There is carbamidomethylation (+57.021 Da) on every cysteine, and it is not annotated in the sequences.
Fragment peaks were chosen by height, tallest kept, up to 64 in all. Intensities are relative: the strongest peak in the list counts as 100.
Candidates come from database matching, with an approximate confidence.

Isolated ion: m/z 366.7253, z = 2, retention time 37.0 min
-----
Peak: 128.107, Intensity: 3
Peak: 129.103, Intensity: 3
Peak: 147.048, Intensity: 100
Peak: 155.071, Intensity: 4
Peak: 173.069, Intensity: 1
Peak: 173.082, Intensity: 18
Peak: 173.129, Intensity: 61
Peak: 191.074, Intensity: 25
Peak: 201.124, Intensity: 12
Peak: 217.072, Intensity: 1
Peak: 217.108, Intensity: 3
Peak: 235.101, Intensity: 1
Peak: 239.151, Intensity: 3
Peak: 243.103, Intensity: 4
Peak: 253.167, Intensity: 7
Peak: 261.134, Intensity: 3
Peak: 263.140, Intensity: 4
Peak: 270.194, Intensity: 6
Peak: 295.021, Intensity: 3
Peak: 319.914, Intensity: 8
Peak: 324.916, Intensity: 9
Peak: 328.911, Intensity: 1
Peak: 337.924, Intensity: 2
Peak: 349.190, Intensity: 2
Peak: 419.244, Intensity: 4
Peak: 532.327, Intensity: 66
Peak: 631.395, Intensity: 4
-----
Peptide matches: {"TVIRPF": 0.90}
Mods: none
Elemental formula: C35H57N9O8
Calculated mass: 731.4330 Da
Bonds covered: 4 of 5
Observed mass: 731.436 Da
Order taken from the database: P5-F6
Annotation:
263.140 → y(2)
419.244 → y(3)
532.327 → y(4)
631.395 → y(5)
201.124 → b(2)
173.129 → a(2)
270.194 → internal-IR

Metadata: The sample comes from Homo sapiens. The technique used to fragment the peptides was HCD.